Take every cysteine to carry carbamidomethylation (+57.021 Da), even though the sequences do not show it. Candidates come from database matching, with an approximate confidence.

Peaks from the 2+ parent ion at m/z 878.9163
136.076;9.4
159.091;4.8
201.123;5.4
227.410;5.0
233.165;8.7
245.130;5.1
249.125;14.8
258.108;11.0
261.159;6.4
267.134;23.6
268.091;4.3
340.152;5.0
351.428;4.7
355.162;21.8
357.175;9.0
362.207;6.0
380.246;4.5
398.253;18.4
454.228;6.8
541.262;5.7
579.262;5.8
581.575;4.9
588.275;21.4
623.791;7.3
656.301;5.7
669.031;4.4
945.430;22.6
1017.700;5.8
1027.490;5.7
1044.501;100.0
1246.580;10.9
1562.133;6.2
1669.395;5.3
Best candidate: QEVFSPEQVMAMLFT
Certainty: 90%
Modifications: none; Calculated monoisotopic mass: 1755.8212 Da; Intensity explained: 65%; Bonds covered: 6 of 14; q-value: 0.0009; Protein match: Uncharacterized protein (NEMVEDRAFT_v1g233881, A7RFJ9); Position in protein: 109-123; Residues the ladder does not order: Q1-E2, F4-Q8, M10-A11, M12-L13, F14-T15
Interpreted peaks:
136.076;9.4 ?
159.091;4.8 ?
201.123;5.4 ?
227.410;5.0 ?
233.165;8.7 int. LF-CO
245.130;5.1 int. ML
249.125;14.8 y2-H2O
258.108;11.0 b2
261.159;6.4 int. LF
267.134;23.6 y2
268.091;4.3 ?
340.152;5.0 b3-NH3
351.428;4.7 ?
355.162;21.8 int. PEQ
357.175;9.0 b3
362.207;6.0 y3-H2O
380.246;4.5 ?
398.253;18.4 ?
454.228;6.8 int. PEQV
541.262;5.7 ?
579.262;5.8 ?
581.575;4.9 ?
588.275;21.4 ?
623.791;7.3 ?
656.301;5.7 ?
669.031;4.4 ?
945.430;22.6 b8
1017.700;5.8 ?
1027.490;5.7 ?
1044.501;100.0 b9
1246.580;10.9 b11
1562.133;6.2 ?
1669.395;5.3 ?

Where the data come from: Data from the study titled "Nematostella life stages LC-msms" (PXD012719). The biological source of the sample is Nematostella vectensis. Peptides were generated by digestion with trypsin. The measurements were made on Q Exactive. Multiply charged fragments may be listed at their singly charged m/z, since the data were charge-deconvoluted.